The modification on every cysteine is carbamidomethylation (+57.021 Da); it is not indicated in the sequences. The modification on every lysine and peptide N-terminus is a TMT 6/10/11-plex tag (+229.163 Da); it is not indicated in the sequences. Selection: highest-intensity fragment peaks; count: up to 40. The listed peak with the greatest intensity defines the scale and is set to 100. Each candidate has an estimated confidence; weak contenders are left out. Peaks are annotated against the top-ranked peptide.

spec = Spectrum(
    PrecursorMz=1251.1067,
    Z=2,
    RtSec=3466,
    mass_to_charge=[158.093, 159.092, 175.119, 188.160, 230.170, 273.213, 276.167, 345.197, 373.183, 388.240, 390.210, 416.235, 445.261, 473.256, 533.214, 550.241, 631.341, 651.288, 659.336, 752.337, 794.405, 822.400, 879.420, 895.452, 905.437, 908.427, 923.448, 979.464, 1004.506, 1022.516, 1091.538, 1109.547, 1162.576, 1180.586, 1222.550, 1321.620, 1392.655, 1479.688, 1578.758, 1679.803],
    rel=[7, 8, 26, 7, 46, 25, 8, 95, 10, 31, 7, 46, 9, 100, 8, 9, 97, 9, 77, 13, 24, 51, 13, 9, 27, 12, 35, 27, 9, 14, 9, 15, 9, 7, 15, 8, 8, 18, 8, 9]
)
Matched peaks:
| m/z | ion |
|---|---|
| 175.119 | y1 |
| 276.167 | y2 |
| 390.210 | y3 |
| 550.241 | y4 |
| 651.288 | y5 |
| 752.337 | y6 |
| 908.427 | y8 |
| 979.464 | y9 |
| 1222.550 | y11 |
| 1321.620 | y12 |
| 1392.655 | y13 |
| 1479.688 | y14 |
| 1578.758 | y15 |
| 1679.803 | y16 |
| 345.197 | b1 |
| 416.235 | b2 |
| 473.256 | b3 |
| 659.336 | b4 |
| 822.400 | b5 |
| 923.448 | b6 |
| 1022.516 | b7 |
| 1109.547 | b8 |
| 1180.586 | b9 |
| 158.093 | y1-NH3 |
| 373.183 | y3-NH3 |
| 533.214 | y4-NH3 |
| 905.437 | b6-H2O |
| 1004.506 | b7-H2O |
| 1091.538 | b8-H2O |
| 1162.576 | b9-H2O |
| 388.240 | a2 |
| 445.261 | a3 |
| 631.341 | a4 |
| 794.405 | a5 |
| 895.452 | a6 |
| 159.092 | Imm-W |
| 230.170 | tag ion |
Assignment: DAGWYTVSAVNEAGVTTCNTR (99%)
Modified residues: only the fixed ones | Error: +5.3 ppm | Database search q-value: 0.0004 | Source protein: Myotilin (Myot, Q9JIF9) | Species: Mus musculus | Observed mass: 2500.199 Da | Order taken from the database: N11-E12, G14-V15

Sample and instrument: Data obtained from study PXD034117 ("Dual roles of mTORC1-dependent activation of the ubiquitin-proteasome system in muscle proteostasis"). The analysed material came from Mus musculus. Recorded for this sample: material: skeletal muscle. Proteolysis: trypsin. Analysis was carried out on Q Exactive HF.